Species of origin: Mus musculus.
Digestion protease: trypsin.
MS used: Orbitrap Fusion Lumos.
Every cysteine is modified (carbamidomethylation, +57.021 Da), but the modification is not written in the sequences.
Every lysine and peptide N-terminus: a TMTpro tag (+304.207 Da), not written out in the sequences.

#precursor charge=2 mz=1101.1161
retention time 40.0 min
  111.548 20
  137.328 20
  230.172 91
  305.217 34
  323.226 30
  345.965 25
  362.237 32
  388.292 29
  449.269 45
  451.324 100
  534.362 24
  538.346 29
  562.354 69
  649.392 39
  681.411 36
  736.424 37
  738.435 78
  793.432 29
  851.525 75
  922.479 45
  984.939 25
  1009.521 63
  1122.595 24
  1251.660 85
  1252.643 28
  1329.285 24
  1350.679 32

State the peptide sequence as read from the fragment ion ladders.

For the precursor at m/z 1101.1161 in charge state 2+, the neutral mass is 2200.218 Da.

y-ion ladder, read starting at the C-terminus, from H2O plus a proton (19.018):
y1 451.324: +432.306 = K(+304.21)
y3 681.411: +230.087 = a gap that may be E + T (this step gives no order)
y4 738.435: +57.024 = G
y5 851.525: +113.090 = L/I
Spacing between the final y ion and MH+: 1349.70 = residues not identified by this step

b series from the N-terminal end, starting value H+ (1.007):
b1 362.237: +361.230 = G with the terminal +304.21
b2 449.269: +87.032 = S
b3 562.354: +113.085 = L/I
b4 649.392: +87.038 = S
b5 736.424: +87.032 = S
b6 793.432: +57.008 = G
b7 922.479: +129.047 = E
b8 1009.521: +87.042 = S
b9 1122.595: +113.074 = L/I

Between the cleavages of b 1122.595 and y 851.525, by the precursor mass: 228.11 = a gap that may be D + L/I, or E + V, or M + P (this step gives no order)

The steps fix GSLSSGESL<228.11>LG<230.087>K, where a mass stands for residues that they leave open. I and L are not distinguished.

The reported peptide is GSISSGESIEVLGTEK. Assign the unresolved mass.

The gap of 228.11 is EV, calculated 228.111.
The gap of 230.087 is TE, calculated 230.090.
The peptide's calculated mass is 2200.208 Da.

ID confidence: confident, 99%
Ions assigned:
451.32 y1
1251.66 b10
738.44 y4
851.53 y5
562.35 b3
1009.52 b8
449.27 b2
922.48 b7
649.39 b4
736.42 b5
681.41 y3
305.22 tag ion
362.24 b1
793.43 b6
1122.60 b9
534.36 a3